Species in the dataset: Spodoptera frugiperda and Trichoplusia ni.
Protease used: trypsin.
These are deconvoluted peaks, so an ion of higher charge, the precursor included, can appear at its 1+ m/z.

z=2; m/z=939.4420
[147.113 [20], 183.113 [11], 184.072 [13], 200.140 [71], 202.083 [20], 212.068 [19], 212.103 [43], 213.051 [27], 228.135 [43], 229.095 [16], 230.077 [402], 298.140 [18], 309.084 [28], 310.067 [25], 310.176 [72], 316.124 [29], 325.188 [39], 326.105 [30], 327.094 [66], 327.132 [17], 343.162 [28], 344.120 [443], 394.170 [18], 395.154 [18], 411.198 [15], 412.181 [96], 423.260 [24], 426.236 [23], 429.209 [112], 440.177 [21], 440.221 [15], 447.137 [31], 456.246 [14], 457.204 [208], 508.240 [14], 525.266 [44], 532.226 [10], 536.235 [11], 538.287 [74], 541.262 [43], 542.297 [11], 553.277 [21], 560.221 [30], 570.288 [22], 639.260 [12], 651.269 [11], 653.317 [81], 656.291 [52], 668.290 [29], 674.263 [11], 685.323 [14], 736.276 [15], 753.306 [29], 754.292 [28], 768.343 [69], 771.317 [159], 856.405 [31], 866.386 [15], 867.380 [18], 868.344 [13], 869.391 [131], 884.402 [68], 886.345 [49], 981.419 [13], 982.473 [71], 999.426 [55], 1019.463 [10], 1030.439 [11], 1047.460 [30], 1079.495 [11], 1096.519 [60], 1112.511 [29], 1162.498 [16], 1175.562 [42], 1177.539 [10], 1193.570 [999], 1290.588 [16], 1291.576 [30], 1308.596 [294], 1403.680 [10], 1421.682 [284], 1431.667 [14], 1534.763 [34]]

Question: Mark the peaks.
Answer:
* 147.113 = y(1) +K
* 310.176 = y(2) +Y
* 423.260 = y(3) +I
* 538.287 = y(4) +D
* 653.317 = y(5) +D
* 768.343 = y(6) +D
* 869.391 = y(7) +T
* 982.473 = y(8) +L
* 1096.519 = y(9) +N
* 1193.570 = y(10) +P
* 1308.596 = y(11) +D
* 1421.682 = y(12) +L
* 1534.763 = y(13) +I
* 230.077 = b(2) +ND
* 344.120 = b(3) +N
* 457.204 = b(4) +I
* 570.288 = b(5) +L
* 685.323 = b(6) +D
* 1079.495 = y(9)-NH3
* 1175.562 = y(10)-H2O
* 1290.588 = y(11)-H2O
* 1291.576 = y(11)-NH3
* 1403.680 = y(12)-H2O
* 212.068 = b(2)-H2O
* 213.051 = b(2)-NH3
* 327.094 = b(3)-NH3
* 440.177 = b(4)-NH3
* 668.290 = b(6)-NH3
* 202.083 = a(2)
* 316.124 = a(3)
* 429.209 = a(4)
* 542.297 = a(5)
* 200.140 = int. NI-CO
* 212.103 = int. PN
* 228.135 = int. NI
* 325.188 = int. PNL
* 327.132 = int. DPN
* 343.162 = int. DNI
* 426.236 = int. PNLT
* 447.137 = int. TDDD
* 456.246 = int. DNIL
* 541.262 = int. PNLTD
* 656.291 = int. PNLTDD

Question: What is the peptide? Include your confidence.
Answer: NDNILDPNLTDDDIYK
Certainty: very strong, 99%

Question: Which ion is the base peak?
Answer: That's y(10) at m/z 1193.570, in other words the last 10 residues (PNLTDDDIYK), charge 1+.

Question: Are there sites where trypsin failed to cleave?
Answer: No.